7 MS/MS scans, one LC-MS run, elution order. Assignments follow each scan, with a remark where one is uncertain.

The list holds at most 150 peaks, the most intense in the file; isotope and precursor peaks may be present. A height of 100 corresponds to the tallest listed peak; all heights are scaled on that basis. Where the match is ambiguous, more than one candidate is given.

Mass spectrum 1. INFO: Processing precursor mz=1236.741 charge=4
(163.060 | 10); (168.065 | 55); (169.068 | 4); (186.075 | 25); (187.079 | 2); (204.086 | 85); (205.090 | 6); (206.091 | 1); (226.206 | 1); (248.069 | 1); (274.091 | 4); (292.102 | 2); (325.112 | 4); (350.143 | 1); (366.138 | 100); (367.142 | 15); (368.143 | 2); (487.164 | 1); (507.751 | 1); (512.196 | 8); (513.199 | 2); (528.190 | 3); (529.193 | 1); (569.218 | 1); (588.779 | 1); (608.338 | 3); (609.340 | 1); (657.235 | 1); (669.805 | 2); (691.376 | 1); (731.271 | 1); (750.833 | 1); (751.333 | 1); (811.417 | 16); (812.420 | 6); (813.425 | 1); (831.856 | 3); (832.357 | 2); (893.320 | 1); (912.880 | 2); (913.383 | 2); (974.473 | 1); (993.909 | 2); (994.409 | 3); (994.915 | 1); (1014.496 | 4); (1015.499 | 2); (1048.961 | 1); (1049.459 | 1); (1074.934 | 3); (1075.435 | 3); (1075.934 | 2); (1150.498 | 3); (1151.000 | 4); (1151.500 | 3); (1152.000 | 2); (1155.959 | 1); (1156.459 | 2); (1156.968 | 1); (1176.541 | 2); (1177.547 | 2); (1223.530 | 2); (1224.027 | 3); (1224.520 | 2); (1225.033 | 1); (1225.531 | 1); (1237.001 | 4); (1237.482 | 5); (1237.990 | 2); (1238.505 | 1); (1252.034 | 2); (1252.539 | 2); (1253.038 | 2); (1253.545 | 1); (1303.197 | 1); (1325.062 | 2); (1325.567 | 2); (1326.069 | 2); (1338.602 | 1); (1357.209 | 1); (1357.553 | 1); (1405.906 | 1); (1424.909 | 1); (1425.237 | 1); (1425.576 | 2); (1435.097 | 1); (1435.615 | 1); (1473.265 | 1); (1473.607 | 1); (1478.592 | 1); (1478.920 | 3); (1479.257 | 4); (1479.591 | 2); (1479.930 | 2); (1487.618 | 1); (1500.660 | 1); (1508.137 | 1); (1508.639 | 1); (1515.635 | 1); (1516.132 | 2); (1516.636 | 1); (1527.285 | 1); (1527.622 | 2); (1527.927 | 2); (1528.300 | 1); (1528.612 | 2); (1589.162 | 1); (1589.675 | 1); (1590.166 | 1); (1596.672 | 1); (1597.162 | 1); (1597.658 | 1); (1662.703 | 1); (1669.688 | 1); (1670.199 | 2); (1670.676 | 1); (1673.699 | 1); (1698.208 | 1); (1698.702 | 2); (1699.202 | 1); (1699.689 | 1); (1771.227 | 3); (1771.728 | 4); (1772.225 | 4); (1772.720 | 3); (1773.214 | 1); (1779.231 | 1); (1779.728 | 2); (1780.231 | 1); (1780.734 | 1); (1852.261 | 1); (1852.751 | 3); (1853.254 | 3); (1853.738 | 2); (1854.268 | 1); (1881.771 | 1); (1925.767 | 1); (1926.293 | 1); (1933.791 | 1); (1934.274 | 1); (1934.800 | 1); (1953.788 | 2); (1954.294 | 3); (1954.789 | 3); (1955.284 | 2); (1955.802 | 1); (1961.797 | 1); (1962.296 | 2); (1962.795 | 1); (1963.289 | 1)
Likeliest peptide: unidentified

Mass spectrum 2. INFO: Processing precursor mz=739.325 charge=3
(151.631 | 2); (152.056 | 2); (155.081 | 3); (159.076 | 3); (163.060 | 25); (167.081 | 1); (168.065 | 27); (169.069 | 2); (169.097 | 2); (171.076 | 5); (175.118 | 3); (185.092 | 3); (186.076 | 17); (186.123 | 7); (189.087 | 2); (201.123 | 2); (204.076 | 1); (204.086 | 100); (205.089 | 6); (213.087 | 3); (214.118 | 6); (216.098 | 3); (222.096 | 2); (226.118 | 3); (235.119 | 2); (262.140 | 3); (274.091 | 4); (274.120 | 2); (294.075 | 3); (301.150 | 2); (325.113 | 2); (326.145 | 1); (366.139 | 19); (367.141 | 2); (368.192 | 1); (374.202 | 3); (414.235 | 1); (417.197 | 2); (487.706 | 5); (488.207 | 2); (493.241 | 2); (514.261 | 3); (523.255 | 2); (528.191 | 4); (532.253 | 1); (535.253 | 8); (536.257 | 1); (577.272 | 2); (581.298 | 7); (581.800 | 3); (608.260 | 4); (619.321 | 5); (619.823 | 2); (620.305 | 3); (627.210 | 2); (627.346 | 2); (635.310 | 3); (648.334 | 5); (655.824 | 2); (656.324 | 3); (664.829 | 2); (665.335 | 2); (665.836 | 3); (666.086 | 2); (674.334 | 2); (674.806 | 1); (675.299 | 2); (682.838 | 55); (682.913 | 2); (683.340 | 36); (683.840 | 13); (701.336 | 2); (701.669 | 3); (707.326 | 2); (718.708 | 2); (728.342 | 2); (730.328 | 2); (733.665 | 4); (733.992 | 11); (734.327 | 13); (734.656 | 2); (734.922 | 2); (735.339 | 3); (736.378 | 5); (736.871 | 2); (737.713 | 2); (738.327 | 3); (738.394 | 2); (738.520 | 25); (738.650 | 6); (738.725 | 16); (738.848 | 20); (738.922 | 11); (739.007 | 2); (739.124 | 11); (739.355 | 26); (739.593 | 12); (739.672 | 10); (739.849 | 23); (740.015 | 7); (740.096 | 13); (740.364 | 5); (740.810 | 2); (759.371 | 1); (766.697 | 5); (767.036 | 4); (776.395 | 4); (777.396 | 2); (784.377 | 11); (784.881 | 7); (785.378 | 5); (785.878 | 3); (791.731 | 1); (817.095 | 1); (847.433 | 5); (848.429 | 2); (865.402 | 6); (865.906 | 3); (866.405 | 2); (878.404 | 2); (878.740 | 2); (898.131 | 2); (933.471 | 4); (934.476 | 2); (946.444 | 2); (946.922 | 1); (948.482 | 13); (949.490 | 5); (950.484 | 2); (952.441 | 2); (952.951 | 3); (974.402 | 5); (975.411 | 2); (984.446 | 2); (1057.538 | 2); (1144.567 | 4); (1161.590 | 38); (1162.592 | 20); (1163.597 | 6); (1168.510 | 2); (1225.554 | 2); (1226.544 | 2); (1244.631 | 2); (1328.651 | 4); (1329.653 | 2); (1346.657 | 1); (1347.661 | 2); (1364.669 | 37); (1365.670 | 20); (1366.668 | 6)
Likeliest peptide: NVTAQIC[Carbamidomethyl]IDK, glycosylated (about 1054 Da of glycan, composition uncertain) (probable)
Annotated peaks: 168.065 = oxonium HexNAc-2H2O, 169.069 = oxonium HexNAc-2H2O iso1, 186.076 = oxonium HexNAc-H2O, 186.123 = a2, 201.123 = int VT, 204.086 = oxonium HexNAc, 205.089 = oxonium HexNAc iso1, 214.118 = b2, 262.140 = y2, 274.120 = int IC[Carbamidomethyl], 301.150 = int TAQ, 366.139 = oxonium HexHexNAc, 367.141 = oxonium HexHexNAc iso1, 368.192 = b4-H2O, 414.235 = int TAQI, 514.261 = b5, 523.255 = Y2^3, 528.191 = oxonium Hex2HexNAc, 535.253 = y4, 536.257 = y4 iso1, 577.272 = Y3^3, 581.298 = Y0^2, 581.800 = Y0^2 iso1, 627.346 = b6, 648.334 = y5, 682.838 = Y1^2, 683.340 = Y1^2 iso1, 683.840 = Y1^2 iso2, 759.371 = y6-NH3, 776.395 = y6, 777.396 = y6 iso1, 784.377 = Y2^2, 784.881 = Y2^2 iso1, 785.378 = Y2^2 iso2, 785.878 = Y2^2 iso3, 847.433 = y7, 848.429 = y7 iso1, 865.402 = Y3^2, 865.906 = Y3^2 iso1, 866.405 = Y3^2 iso2, 948.482 = y8, 949.490 = y8 iso1, 1161.590 = Y0, 1162.592 = Y0 iso1, 1163.597 = Y0 iso2, 1364.669 = Y1, 1365.670 = Y1 iso1, 1366.668 = Y1 iso2

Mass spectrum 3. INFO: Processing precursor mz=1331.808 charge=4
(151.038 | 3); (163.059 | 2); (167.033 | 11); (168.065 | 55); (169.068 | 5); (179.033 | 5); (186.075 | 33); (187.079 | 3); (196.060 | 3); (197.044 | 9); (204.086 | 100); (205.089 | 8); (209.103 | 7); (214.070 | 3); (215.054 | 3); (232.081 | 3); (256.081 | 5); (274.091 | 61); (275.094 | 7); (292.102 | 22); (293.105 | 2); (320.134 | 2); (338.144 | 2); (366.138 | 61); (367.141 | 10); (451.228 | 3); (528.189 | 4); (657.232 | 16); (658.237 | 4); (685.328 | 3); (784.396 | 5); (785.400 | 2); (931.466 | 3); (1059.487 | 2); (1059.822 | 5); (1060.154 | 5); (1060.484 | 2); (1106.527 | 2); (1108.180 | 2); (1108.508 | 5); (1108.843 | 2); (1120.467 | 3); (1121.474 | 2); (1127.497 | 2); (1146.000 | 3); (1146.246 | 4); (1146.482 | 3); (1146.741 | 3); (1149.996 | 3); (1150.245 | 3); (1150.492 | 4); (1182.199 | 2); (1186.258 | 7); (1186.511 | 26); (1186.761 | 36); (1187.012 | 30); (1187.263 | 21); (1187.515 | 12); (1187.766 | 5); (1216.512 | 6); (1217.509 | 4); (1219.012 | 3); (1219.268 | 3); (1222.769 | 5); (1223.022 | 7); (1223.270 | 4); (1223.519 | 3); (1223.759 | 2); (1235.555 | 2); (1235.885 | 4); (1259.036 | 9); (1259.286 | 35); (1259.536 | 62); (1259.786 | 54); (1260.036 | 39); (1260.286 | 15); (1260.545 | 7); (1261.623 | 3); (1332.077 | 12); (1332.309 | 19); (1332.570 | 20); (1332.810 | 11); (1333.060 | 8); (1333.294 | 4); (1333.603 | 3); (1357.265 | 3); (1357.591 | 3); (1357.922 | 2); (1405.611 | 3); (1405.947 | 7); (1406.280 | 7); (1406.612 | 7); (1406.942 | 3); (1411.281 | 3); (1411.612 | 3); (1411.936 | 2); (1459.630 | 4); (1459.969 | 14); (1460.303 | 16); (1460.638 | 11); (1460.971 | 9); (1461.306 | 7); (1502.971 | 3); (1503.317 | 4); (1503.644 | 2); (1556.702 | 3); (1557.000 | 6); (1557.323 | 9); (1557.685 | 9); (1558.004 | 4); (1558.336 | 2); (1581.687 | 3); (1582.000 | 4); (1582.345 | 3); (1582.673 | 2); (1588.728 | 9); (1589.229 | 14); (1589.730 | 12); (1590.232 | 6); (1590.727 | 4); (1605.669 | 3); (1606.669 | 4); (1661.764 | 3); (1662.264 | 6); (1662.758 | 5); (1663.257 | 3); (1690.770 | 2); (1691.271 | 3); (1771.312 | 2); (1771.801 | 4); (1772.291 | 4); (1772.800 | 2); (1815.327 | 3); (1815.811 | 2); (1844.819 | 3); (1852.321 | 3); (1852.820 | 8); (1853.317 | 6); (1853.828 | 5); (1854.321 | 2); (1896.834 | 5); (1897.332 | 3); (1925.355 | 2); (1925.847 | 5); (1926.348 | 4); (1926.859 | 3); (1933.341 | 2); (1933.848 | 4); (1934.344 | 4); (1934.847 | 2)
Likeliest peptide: HAELSFVFLTDGVTGN[Glycan:HexNAc4Hex5Fuc1NeuAc2]DSLHESAHSM[Oxidation]R (probable)
Annotated peaks: 168.065 = oxonium HexNAc-2H2O, 169.068 = oxonium HexNAc-2H2O iso1, 186.075 = oxonium HexNAc-H2O, 187.079 = oxonium HexNAc-H2O iso1, 204.086 = oxonium HexNAc, 205.089 = oxonium HexNAc iso1, 209.103 = b2, 274.091 = oxonium NeuAc-H2O, 275.094 = oxonium NeuAc-H2O iso1, 292.102 = oxonium NeuAc, 293.105 = oxonium NeuAc iso1, 320.134 = b3-H2O, 338.144 = b3, 366.138 = oxonium HexHexNAc, 367.141 = oxonium HexHexNAc iso1, 451.228 = b4, 528.189 = oxonium Hex2HexNAc, 657.232 = oxonium HexHexNAcNeuAc, 658.237 = oxonium HexHexNAcNeuAc iso1, 685.328 = b6, 784.396 = b7, 785.400 = b7 iso1, 931.466 = b8, 1059.487 = Y1^3, 1059.822 = Y1^3 iso1, 1060.154 = Y1^3 iso2, 1060.484 = Y1^3 iso3, 1106.527 = y10-CH4SO, 1108.180 = Y1+Fuc^3, 1108.508 = Y1+Fuc^3 iso1, 1108.843 = Y1+Fuc^3 iso2, 1588.728 = Y1^2, 1589.229 = Y1^2 iso1, 1589.730 = Y1^2 iso2, 1590.232 = Y1^2 iso3, 1661.764 = Y1+Fuc^2, 1662.264 = Y1+Fuc^2 iso1, 1662.758 = Y1+Fuc^2 iso2, 1663.257 = Y1+Fuc^2 iso3, 1852.321 = Y4^2, 1852.820 = Y4^2 iso1, 1853.317 = Y4^2 iso2, 1853.828 = Y4^2 iso3, 1933.341 = Y5^2, 1933.848 = Y5^2 iso1, 1934.344 = Y5^2 iso2, 1934.847 = Y5^2 iso3

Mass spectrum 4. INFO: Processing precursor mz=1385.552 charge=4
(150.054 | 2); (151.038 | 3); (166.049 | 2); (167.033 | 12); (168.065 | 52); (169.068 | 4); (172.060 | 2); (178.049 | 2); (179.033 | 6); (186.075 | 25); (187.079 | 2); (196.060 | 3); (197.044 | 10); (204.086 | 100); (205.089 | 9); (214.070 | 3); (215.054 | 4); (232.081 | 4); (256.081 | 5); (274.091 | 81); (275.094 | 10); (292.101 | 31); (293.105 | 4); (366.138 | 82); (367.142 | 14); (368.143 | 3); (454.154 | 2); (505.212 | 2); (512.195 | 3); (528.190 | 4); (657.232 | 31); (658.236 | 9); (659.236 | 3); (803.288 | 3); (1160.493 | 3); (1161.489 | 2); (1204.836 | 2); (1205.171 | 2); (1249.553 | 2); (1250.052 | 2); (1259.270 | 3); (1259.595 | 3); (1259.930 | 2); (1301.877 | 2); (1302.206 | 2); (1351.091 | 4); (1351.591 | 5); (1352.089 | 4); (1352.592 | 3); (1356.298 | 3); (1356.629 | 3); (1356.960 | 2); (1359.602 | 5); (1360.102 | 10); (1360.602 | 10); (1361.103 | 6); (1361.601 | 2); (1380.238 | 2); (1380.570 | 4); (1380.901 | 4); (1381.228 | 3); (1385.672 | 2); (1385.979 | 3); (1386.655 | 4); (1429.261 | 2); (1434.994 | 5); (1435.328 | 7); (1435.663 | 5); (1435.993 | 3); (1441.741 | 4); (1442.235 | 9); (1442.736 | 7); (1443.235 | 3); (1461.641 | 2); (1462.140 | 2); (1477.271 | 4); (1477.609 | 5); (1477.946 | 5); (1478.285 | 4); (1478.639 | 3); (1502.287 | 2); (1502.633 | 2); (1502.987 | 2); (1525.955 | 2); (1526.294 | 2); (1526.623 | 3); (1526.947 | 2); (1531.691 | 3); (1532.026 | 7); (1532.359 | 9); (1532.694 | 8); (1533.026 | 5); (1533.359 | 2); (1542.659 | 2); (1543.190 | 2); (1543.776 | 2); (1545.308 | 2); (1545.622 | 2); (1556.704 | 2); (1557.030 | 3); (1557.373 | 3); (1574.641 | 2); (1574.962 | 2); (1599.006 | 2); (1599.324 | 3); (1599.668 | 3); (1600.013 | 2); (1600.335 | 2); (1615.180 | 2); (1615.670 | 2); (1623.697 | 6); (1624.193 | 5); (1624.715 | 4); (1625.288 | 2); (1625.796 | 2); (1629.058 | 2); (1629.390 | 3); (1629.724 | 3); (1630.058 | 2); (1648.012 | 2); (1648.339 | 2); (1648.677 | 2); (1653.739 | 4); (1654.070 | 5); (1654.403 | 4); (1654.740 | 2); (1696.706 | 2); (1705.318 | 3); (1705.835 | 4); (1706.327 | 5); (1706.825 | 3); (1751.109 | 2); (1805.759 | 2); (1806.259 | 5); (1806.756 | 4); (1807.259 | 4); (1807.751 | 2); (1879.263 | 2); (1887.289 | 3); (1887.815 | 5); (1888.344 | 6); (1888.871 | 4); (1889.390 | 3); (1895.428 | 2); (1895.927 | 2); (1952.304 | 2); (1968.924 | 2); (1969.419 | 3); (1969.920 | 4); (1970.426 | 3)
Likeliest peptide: no peptide assigned

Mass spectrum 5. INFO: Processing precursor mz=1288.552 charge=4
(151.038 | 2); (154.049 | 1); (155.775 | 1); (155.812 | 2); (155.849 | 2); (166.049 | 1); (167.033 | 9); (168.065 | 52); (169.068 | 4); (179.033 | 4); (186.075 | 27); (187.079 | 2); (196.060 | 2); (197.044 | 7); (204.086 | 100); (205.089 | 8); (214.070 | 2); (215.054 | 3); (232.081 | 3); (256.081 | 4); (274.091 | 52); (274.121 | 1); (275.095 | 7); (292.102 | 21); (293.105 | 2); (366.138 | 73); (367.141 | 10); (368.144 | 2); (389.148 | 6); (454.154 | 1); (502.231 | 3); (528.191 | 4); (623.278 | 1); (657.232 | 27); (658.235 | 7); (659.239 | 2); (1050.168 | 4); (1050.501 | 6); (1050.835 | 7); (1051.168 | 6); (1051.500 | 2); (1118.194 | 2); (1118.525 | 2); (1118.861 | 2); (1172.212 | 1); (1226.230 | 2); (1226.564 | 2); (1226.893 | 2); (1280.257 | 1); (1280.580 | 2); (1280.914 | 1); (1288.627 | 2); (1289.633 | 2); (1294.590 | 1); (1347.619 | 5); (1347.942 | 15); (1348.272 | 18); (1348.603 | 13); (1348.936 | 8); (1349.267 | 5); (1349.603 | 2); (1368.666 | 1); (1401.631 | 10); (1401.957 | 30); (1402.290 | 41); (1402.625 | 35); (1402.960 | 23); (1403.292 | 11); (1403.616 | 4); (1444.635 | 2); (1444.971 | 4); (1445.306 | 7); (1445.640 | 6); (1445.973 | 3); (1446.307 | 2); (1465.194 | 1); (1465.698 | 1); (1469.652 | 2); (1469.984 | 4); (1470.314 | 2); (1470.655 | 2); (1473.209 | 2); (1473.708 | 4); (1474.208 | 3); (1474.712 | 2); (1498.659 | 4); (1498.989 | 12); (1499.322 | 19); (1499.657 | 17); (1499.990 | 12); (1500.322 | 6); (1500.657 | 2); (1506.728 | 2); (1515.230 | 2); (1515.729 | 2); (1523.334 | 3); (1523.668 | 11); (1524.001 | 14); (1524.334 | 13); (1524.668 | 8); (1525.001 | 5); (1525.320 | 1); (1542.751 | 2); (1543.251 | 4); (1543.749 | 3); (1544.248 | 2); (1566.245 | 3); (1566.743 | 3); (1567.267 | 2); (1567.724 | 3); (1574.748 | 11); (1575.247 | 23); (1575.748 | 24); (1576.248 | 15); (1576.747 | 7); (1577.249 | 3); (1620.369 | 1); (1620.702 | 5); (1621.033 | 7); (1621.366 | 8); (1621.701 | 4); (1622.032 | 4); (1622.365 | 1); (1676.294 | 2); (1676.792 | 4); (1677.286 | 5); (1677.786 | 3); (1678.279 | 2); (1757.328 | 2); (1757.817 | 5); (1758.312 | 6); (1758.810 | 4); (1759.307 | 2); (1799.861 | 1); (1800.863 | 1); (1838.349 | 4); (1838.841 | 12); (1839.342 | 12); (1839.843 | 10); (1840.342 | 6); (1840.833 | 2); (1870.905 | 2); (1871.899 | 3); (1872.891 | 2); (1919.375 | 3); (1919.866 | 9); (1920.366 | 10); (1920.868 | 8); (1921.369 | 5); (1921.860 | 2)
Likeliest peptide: IC[Carbamidomethyl]DLLVANNHFAHFFAPQN[Glycan:HexNAc4Hex5NeuAc2]LTNM[Oxidation]NK as its M+1 isotope (probable)
Annotated peaks: 168.065 = oxonium HexNAc-2H2O, 169.068 = oxonium HexNAc-2H2O iso1, 186.075 = oxonium HexNAc-H2O, 187.079 = oxonium HexNAc-H2O iso1, 204.086 = oxonium HexNAc, 205.089 = oxonium HexNAc iso1, 274.091 = oxonium NeuAc-H2O, 274.121 = b2, 275.095 = oxonium NeuAc-H2O iso1, 292.102 = oxonium NeuAc, 293.105 = oxonium NeuAc iso1, 366.138 = oxonium HexHexNAc, 367.141 = oxonium HexHexNAc iso1, 368.144 = oxonium HexHexNAc iso2, 389.148 = b3, 502.231 = b4, 528.191 = oxonium Hex2HexNAc, 623.278 = y5, 657.232 = oxonium HexHexNAcNeuAc, 658.235 = oxonium HexHexNAcNeuAc iso1, 659.239 = oxonium HexHexNAcNeuAc iso2, 1050.168 = Y1^3, 1050.501 = Y1^3 iso1, 1050.835 = Y1^3 iso2, 1051.168 = Y1^3 iso3, 1368.666 = b12, 1473.209 = Y0^2, 1473.708 = Y0^2 iso1, 1474.208 = Y0^2 iso2, 1474.712 = Y0^2 iso3, 1574.748 = Y1^2, 1575.247 = Y1^2 iso1, 1575.748 = Y1^2 iso2, 1576.248 = Y1^2 iso3, 1676.294 = Y2^2, 1676.792 = Y2^2 iso1, 1677.286 = Y2^2 iso2, 1677.786 = Y2^2 iso3, 1799.861 = b15, 1800.863 = b15 iso1, 1838.349 = Y4^2, 1838.841 = Y4^2 iso1, 1839.342 = Y4^2 iso2, 1839.843 = Y4^2 iso3, 1870.905 = b16, 1871.899 = b16 iso1, 1872.891 = b16 iso2, 1919.375 = Y5^2, 1919.866 = Y5^2 iso1, 1920.366 = Y5^2 iso2, 1920.868 = Y5^2 iso3

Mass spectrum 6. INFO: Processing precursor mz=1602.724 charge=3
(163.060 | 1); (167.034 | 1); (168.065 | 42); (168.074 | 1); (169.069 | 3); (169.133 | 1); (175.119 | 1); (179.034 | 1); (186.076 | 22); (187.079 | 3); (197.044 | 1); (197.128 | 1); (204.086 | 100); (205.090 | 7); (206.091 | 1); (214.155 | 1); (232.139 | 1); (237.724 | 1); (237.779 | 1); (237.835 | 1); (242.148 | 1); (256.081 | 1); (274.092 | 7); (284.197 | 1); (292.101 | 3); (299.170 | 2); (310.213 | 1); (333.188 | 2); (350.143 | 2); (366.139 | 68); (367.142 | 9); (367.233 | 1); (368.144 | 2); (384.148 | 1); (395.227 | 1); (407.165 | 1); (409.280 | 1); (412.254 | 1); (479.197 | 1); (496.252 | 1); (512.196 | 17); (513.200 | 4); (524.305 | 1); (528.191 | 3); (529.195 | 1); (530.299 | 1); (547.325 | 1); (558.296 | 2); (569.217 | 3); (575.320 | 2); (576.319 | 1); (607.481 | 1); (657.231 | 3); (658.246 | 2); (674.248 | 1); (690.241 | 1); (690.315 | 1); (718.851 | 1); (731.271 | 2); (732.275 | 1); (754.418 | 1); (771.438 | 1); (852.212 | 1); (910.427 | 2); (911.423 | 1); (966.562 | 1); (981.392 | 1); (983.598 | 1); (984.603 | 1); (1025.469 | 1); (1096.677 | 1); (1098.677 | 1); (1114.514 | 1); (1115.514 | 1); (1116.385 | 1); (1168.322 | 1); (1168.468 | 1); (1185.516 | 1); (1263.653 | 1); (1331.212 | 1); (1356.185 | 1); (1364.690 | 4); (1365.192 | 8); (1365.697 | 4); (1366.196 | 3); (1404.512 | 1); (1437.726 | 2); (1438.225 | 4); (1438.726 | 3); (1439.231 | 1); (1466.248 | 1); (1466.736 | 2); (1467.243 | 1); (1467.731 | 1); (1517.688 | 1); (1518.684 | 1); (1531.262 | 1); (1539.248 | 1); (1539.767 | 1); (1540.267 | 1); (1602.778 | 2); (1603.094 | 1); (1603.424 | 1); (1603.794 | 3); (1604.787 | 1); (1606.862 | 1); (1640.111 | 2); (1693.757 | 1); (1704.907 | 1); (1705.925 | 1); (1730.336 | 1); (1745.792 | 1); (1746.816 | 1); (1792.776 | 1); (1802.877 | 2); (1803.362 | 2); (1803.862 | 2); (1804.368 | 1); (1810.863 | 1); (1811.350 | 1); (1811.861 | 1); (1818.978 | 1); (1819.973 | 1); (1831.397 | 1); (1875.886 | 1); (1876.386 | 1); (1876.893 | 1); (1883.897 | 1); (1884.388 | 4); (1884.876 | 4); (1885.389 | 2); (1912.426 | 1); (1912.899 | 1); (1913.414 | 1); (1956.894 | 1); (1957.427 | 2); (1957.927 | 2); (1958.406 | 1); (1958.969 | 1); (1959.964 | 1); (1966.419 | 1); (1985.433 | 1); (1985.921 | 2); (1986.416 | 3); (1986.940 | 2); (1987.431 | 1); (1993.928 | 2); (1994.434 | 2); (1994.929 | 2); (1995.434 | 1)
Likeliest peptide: QIGLYPVLVIDSSGYVNPNYTGR, glycosylated (about 2280 Da of glycan, composition uncertain), taking the precursor as the M+1 isotope peak (probable)
Annotated peaks: 168.065 = oxonium HexNAc-2H2O, 169.069 = oxonium HexNAc-2H2O iso1, 169.133 = int PV-CO, 175.119 = y1, 186.076 = oxonium HexNAc-H2O, 187.079 = oxonium HexNAc-H2O iso1, 197.128 = int PV, 204.086 = oxonium HexNAc, 205.090 = oxonium HexNAc iso1, 206.091 = oxonium HexNAc iso2, 214.155 = a2, 284.197 = int IGL, 299.170 = b3, 310.213 = int PVL, 333.188 = y3, 366.139 = oxonium HexHexNAc, 367.142 = oxonium HexHexNAc iso1, 368.144 = oxonium HexHexNAc iso2, 409.280 = int PVLV, 412.254 = b4, 512.196 = oxonium HexHexNAcFuc, 513.200 = oxonium HexHexNAcFuc iso1, 528.191 = oxonium Hex2HexNAc, 529.195 = oxonium Hex2HexNAc iso1, 547.325 = a5, 558.296 = b5-NH3, 575.320 = b5, 576.319 = b5 iso1, 983.598 = b9, 984.603 = b9 iso1, 1364.690 = Y1^2, 1365.192 = Y1^2 iso1, 1365.697 = Y1^2 iso2, 1366.196 = Y1^2 iso3, 1437.726 = Y1+Fuc^2, 1438.225 = Y1+Fuc^2 iso1, 1438.726 = Y1+Fuc^2 iso2, 1439.231 = Y1+Fuc^2 iso3, 1466.248 = Y2^2, 1539.248 = Y2+Fuc^2

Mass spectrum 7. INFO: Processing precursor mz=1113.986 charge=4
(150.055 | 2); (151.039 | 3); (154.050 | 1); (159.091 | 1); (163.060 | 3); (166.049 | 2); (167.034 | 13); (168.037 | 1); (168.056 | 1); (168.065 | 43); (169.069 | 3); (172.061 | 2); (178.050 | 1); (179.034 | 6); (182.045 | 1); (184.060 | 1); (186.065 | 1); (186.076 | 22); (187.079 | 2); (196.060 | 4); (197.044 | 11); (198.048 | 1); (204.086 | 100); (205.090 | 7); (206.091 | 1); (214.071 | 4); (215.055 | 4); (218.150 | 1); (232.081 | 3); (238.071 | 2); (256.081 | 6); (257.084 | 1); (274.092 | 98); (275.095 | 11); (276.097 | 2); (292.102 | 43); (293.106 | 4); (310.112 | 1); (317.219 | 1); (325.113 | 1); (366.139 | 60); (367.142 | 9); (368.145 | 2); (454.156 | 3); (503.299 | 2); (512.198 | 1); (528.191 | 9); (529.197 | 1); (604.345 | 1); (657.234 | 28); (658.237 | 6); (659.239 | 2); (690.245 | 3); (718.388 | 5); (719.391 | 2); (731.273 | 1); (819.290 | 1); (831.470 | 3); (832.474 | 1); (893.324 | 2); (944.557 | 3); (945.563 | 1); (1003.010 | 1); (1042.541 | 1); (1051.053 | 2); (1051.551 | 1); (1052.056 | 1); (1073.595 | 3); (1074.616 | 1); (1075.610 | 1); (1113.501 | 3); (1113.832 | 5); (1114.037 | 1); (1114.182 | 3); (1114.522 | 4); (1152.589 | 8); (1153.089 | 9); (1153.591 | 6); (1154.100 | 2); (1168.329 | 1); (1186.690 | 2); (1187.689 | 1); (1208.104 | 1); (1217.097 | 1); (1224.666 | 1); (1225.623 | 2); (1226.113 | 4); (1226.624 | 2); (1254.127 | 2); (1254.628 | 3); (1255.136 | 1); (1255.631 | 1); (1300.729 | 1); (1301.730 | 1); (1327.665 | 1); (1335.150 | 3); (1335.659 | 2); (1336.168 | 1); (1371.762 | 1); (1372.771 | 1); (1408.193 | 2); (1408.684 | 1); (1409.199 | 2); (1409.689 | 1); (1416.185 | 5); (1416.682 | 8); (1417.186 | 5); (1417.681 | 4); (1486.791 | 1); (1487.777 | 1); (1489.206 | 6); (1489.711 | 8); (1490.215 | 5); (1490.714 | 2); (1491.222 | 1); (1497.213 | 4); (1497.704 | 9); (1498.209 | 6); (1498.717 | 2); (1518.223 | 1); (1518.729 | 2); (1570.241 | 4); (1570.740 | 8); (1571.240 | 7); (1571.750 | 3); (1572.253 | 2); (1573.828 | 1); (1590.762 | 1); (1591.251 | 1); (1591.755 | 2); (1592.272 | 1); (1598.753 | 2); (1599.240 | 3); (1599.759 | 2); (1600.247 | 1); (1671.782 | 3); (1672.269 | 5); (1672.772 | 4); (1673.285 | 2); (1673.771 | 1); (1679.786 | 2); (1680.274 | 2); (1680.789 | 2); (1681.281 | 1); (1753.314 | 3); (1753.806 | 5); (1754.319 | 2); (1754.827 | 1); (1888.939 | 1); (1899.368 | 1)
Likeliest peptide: VLSN[Glycan:HexNAc4Hex5Fuc1NeuAc2]NSDANLELINTWVAK as its M+1 isotope (probable)
Annotated peaks: 159.091 = immonium W, 168.065 = oxonium HexNAc-2H2O, 169.069 = oxonium HexNAc-2H2O iso1, 186.076 = oxonium HexNAc-H2O, 187.079 = oxonium HexNAc-H2O iso1, 204.086 = oxonium HexNAc, 205.090 = oxonium HexNAc iso1, 206.091 = oxonium HexNAc iso2, 218.150 = y2, 274.092 = oxonium NeuAc-H2O, 275.095 = oxonium NeuAc-H2O iso1, 276.097 = oxonium NeuAc-H2O iso2, 292.102 = oxonium NeuAc, 293.106 = oxonium NeuAc iso1, 317.219 = y3, 366.139 = oxonium HexHexNAc, 367.142 = oxonium HexHexNAc iso1, 368.145 = oxonium HexHexNAc iso2, 503.299 = y4, 512.198 = oxonium HexHexNAcFuc, 528.191 = oxonium Hex2HexNAc, 529.197 = oxonium Hex2HexNAc iso1, 604.345 = y5, 657.234 = oxonium HexHexNAcNeuAc, 658.237 = oxonium HexHexNAcNeuAc iso1, 659.239 = oxonium HexHexNAcNeuAc iso2, 718.388 = y6, 719.391 = y6 iso1, 831.470 = y7, 832.474 = y7 iso1, 944.557 = y8, 945.563 = y8 iso1, 1051.053 = Y0^2, 1051.551 = Y0^2 iso1, 1052.056 = Y0^2 iso2, 1073.595 = y9, 1152.589 = Y1^2, 1153.089 = Y1^2 iso1, 1153.591 = Y1^2 iso2, 1154.100 = Y1^2 iso3, 1186.690 = y10, 1187.689 = y10 iso1, 1225.623 = Y1+Fuc^2, 1254.127 = Y2^2, 1254.628 = Y2^2 iso1, 1255.136 = Y2^2 iso2, 1255.631 = Y2^2 iso3, 1300.729 = y11, 1301.730 = y11 iso1, 1335.150 = Y3^2, 1335.659 = Y3^2 iso1, 1336.168 = Y3^2 iso2, 1371.762 = y12, 1372.771 = y12 iso1, 1416.185 = Y4^2, 1416.682 = Y4^2 iso1, 1417.186 = Y4^2 iso2, 1417.681 = Y4^2 iso3, 1497.213 = Y5^2, 1497.704 = Y5^2 iso1, 1498.209 = Y5^2 iso2, 1498.717 = Y5^2 iso3

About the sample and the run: The protease here was trypsin. Precursors were fragmented using HCD.